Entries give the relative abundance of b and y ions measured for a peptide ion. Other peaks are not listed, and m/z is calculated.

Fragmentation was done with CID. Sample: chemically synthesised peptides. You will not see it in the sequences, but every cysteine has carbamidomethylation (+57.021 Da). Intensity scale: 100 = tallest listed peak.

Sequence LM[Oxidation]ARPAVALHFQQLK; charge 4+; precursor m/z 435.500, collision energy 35
	147.113:1 <y1>
	244.636:3 <b4++>
	260.197:1 <y2>
	261.127:3 <b2>
	267.485:1 <y6+++>
	293.163:1 <b5++>
	305.180:1 <y7+++>
	328.681:1 <b6++>
	328.859:1 <y8+++>
	332.164:4 <b3>
	332.195:4 <y5++>
	359.539:4 <b10+++>
	385.561:1 <y10+++>
	388.255:1 <y3>
	400.724:3 <y6++>
	408.562:3 <b11+++>
	413.734:2 <b8++>
	417.912:9 <y11+++>
	451.248:1 <b12+++>
	457.266:3 <y7++>
	469.945:1 <y12+++>
	470.276:7 <b9++>
	488.265:4 <b4>
	492.785:3 <y8++>
	493.934:100 <b13+++>
	516.314:3 <y4>
	531.629:12 <b14+++>
	538.805:3 <b10++>
	542.636:55 <y14+++>
	585.318:1 <b5>
	612.340:1 <b11++>
	626.364:3 <y11++>
	656.355:1 <b6>
	663.382:5 <y5>
	676.369:2 <b12++>
	704.415:1 <y12++>
	800.441:1 <y6>
	826.460:1 <b8>
	913.525:1 <y7>
	939.544:1 <b9>
	984.562:1 <y8>

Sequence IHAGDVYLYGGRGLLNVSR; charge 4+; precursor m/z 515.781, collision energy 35
	175.119:2 <y1>
	181.113:1 <y3++>
	190.108:1 <b4++>
	238.135:1 <y4++>
	247.622:1 <b5++>
	251.150:1 <b2>
	262.151:3 <y2>
	294.677:1 <y5++>
	297.156:1 <b6++>
	305.523:1 <y8+++>
	322.187:1 <b3>
	324.530:1 <y9+++>
	343.537:1 <y10+++>
	351.219:1 <y6++>
	361.219:3 <y3>
	378.687:8 <b7++>
	379.730:1 <y7++>
	397.891:27 <y11+++>
	434.891:27 <b12+++>
	435.229:27 <b8++>
	435.586:32 <y12+++>
	453.898:1 <b13+++>
	457.780:2 <y8++>
	475.262:7 <y4>
	486.291:12 <y9++>
	489.940:8 <y13+++>
	491.593:5 <b14+++>
	494.236:4 <b5>
	522.963:1 <y14+++>
	529.288:2 <b15+++>
	561.306:1 <y15+++>
	567.302:1 <b16+++>
	580.313:1 <y16+++>
	588.346:6 <y5>
	593.304:7 <b6>
	596.333:100 <y11++>
	600.325:5 <b17+++>
	603.992:2 <y17+++>
	629.336:2 <b18+++>
	649.678:2 <y18+++>
	651.833:1 <b12++>
	652.875:23 <y12++>
	701.430:1 <y6>
	734.407:2 <y13++>
	736.886:7 <b14++>
	756.367:22 <b7>
	758.452:5 <y7>
	783.941:1 <y14++>
	793.428:2 <b15++>
	841.455:1 <y15++>
	869.452:15 <b8>
	899.984:1 <b17++>
	914.553:1 <y8>
	943.500:1 <b18++>
	971.574:1 <y9>

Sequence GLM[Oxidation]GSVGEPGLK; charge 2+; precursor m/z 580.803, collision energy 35
	171.113:1 <b2>
	260.197:3 <y2>
	317.218:1 <y3>
	318.148:13 <b3>
	350.205:1 <y7++>
	375.170:5 <b4>
	414.271:65 <y4>
	422.232:1 <y9++>
	462.202:15 <b5>
	495.750:100 <y10++>
	543.314:44 <y5>
	552.292:3 <y11++>
	561.270:29 <b6>
	600.335:88 <y6>
	618.292:9 <b7>
	699.404:33 <y7>
	747.334:31 <b8>
	786.436:13 <y8>
	843.457:69 <y9>
	844.387:26 <b9>
	901.408:2 <b10>
	990.492:6 <y10>
	1014.492:12 <b11>

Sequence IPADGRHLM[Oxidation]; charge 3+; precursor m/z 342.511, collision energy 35
	166.053:1 <y1>
	208.602:1 <y3++>
	211.144:1 <b2>
	279.137:1 <y2>
	282.181:1 <b3>
	286.652:1 <y4++>
	315.163:7 <y5++>
	372.677:4 <y6++>
	374.198:1 <b7++>
	397.208:2 <b4>
	408.195:14 <y7++>
	416.196:1 <y3>
	430.741:2 <b8++>
	456.721:100 <y8++>
	572.297:1 <y4>
	610.331:1 <b6>
	629.319:1 <y5>
	744.346:1 <y6>
	747.390:1 <b7>
	815.383:1 <y7>

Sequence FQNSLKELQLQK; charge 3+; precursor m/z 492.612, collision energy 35
	147.113:1 <y1>
	194.631:1 <y3++>
	275.171:1 <y2>
	276.134:12 <b2>
	315.203:1 <y5++>
	359.698:1 <b6++>
	379.724:1 <y6++>
	388.255:3 <y3>
	390.177:1 <b3>
	424.219:1 <b7++>
	443.771:4 <y7++>
	477.209:1 <b4>
	500.314:1 <y8++>
	516.314:4 <y4>
	543.830:8 <y9++>
	544.790:2 <b9++>
	590.293:1 <b5>
	600.851:100 <y10++>
	601.332:100 <b10++>
	629.398:3 <y5>
	664.880:18 <y11++>
	665.362:18 <b11++>
	718.388:1 <b6>
	758.441:5 <y6>
	847.431:1 <b7>
	886.536:1 <y7>
	960.515:1 <b8>
	999.620:1 <y8>
	1086.652:1 <y9>
	1088.573:1 <b9>
	1200.695:1 <y10>
	1201.658:1 <b10>

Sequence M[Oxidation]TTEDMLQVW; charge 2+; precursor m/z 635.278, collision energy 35
	205.097:45 <y1>
	249.090:1 <b2>
	304.166:26 <y2>
	350.138:1 <b3>
	432.224:10 <y3>
	479.181:5 <b4>
	545.308:12 <y4>
	594.208:3 <b5>
	676.349:2 <y5>
	725.248:10 <b6>
	791.376:5 <y6>
	838.332:14 <b7>
	920.418:5 <y7>
	966.391:39 <b8>
	1065.459:100 <b9>
	1122.514:3 <y9>

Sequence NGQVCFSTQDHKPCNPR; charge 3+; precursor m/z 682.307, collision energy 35
	272.172:1 <y2>
	273.626:1 <y4++>
	300.130:13 <b3>
	322.153:1 <y5++>
	386.200:2 <y6++>
	386.215:2 <y3>
	399.199:7 <b4>
	454.730:11 <y7++>
	512.243:3 <y8++>
	546.245:1 <y4>
	559.229:2 <b5>
	576.272:2 <y9++>
	626.796:8 <y10++>
	637.765:1 <b11++>
	643.298:16 <y5>
	701.812:1 <b12++>
	706.298:1 <b6>
	743.846:31 <y12++>
	750.338:1 <b13++>
	771.393:1 <y6>
	793.330:1 <b7>
	823.862:100 <y13++>
	830.354:1 <b14++>
	873.396:89 <y14++>
	887.375:1 <b15++>
	894.377:1 <b8>
	908.452:7 <y7>
	965.936:1 <y16++>
	1022.436:1 <b9>
	1023.479:1 <y8>
	1137.463:1 <b10>
	1151.537:1 <y9>
	1252.585:1 <y10>
	1274.522:1 <b11>
	1339.617:1 <y11>

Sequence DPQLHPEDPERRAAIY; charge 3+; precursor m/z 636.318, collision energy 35
	182.081:1 <y1>
	213.087:1 <b2>
	295.165:1 <y2>
	296.148:1 <b5++>
	297.174:1 <y5++>
	341.146:3 <b3>
	366.202:1 <y3>
	375.224:7 <y6++>
	409.196:1 <b7++>
	437.239:3 <y4>
	439.746:1 <y7++>
	454.230:6 <b4>
	466.709:1 <b8++>
	488.272:100 <y8++>
	515.235:1 <b9++>
	545.786:15 <y9++>
	579.757:5 <b10++>
	591.289:20 <b5>
	593.341:3 <y5>
	610.307:7 <y10++>
	657.807:1 <b11++>
	658.833:24 <y11++>
	688.341:1 <b6>
	727.363:28 <y12++>
	749.442:6 <y6>
	771.376:4 <b13++>
	783.905:25 <y13++>
	806.895:2 <b14++>
	817.384:15 <b7>
	847.934:3 <y14++>
	863.437:5 <b15++>
	878.484:1 <y7>
	896.460:1 <y15++>
	932.411:27 <b8>
	975.537:2 <y8>
	1029.464:1 <b9>
	1090.564:1 <y9>
	1158.506:1 <b10>
	1219.607:1 <y10>
	1314.607:1 <b11>
	1316.659:1 <y11>

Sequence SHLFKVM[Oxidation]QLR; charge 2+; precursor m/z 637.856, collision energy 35
	225.098:57 <b2>
	288.203:6 <y2>
	307.176:1 <b5++>
	338.182:100 <b3>
	416.262:12 <y3>
	430.228:6 <b7++>
	469.268:7 <y7++>
	485.251:32 <b4>
	494.258:19 <b8++>
	525.810:45 <y8++>
	563.297:45 <y4>
	594.340:61 <y9++>
	613.346:34 <b5>
	662.365:53 <y5>
	712.414:24 <b6>
	790.460:66 <y6>
	859.449:6 <b7>
	937.529:89 <y7>
	987.508:23 <b8>
	1050.613:59 <y8>
	1100.592:19 <b9>

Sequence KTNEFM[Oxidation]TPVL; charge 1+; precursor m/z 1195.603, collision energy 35
	344.193:1 <b3>
	429.271:3 <y4>
	473.235:5 <b4>
	576.306:2 <y5>
	620.304:16 <b5>
	723.375:6 <y6>
	767.339:20 <b6>
	852.417:2 <y7>
	868.387:95 <b7>
	965.440:7 <b8>
	966.460:4 <y8>
	1064.508:100 <b9>
	1067.508:5 <y9>

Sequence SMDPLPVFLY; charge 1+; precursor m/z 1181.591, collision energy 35
	334.107:1 <b3>
	431.159:1 <b4>
	442.234:2 <y3>
	541.302:1 <y4>
	544.244:3 <b5>
	638.355:45 <y5>
	641.296:2 <b6>
	740.365:20 <b7>
	751.439:2 <y6>
	848.492:19 <y7>
	887.433:36 <b8>
	963.519:10 <y8>
	1000.517:100 <b9>
	1094.559:1 <y9>

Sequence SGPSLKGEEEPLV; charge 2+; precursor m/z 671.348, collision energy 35
	231.170:3 <y2>
	242.114:1 <b3>
	285.666:1 <b6++>
	314.177:1 <b7++>
	328.223:43 <y3>
	329.146:6 <b4>
	378.698:1 <b8++>
	442.230:7 <b5>
	443.219:1 <b9++>
	450.737:1 <y8++>
	457.266:6 <y4>
	507.279:1 <y9++>
	507.741:3 <b10++>
	556.267:67 <b11++>
	570.325:6 <b6>
	586.308:2 <y5>
	599.322:33 <y11++>
	612.809:100 <b12++>
	627.346:2 <b7>
	627.832:2 <y12++>
	715.351:1 <y6>
	756.389:8 <b8>
	772.372:7 <y7>
	885.431:18 <b9>
	900.467:10 <y8>
	1013.551:3 <y9>
	1014.474:98 <b10>
	1100.583:1 <y10>
	1111.527:1 <b11>
	1197.636:1 <y11>
	1224.611:2 <b12>